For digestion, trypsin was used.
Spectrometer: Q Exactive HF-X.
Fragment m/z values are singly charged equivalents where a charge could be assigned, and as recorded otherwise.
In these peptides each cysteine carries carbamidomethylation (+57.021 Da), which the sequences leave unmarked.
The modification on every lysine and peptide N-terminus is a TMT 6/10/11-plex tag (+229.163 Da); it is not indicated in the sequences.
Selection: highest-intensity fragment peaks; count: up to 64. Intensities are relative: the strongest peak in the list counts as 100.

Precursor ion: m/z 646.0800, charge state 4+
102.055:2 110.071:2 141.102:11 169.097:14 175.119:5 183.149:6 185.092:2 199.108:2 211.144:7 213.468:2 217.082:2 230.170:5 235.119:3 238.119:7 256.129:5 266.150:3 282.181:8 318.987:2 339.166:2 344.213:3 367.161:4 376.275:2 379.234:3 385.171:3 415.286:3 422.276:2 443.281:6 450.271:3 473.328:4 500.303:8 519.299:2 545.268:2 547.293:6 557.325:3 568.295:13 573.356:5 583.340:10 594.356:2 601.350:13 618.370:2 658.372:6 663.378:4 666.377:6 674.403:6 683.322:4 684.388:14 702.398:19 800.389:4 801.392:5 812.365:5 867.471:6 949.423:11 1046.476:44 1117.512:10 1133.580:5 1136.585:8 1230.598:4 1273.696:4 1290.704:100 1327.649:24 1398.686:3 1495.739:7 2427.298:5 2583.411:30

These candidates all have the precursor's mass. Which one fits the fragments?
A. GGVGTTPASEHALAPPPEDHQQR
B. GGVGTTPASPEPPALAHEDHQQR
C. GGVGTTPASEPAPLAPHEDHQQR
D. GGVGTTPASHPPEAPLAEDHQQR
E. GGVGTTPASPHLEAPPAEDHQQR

The answer is C, GGVGTTPASEPAPLAPHEDHQQR.

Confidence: 0.99
Labelled peaks:
ion	m/z
imm E	102.055
imm H	110.071
y1	175.119
tag ion	230.170
int(PAS-H2O)	238.119
int(PAS)	256.129
int(PAP)	266.150
int(APL)	282.181
b2	344.213
int(PAPL)	379.234
int(PASE)	385.171
a3	415.286
b3	443.281
int(PAPLA)	450.271
b4	500.303
y4	568.295
a5	573.356
b5-H2O	583.340
b5	601.350
a6	674.403
y5	683.322
b6-H2O	684.388
b6	702.398
y6	812.365
y7	949.423
y8	1046.476
y9	1117.512
y10	1230.598
y11	1327.649
y12	1398.686
y13	1495.739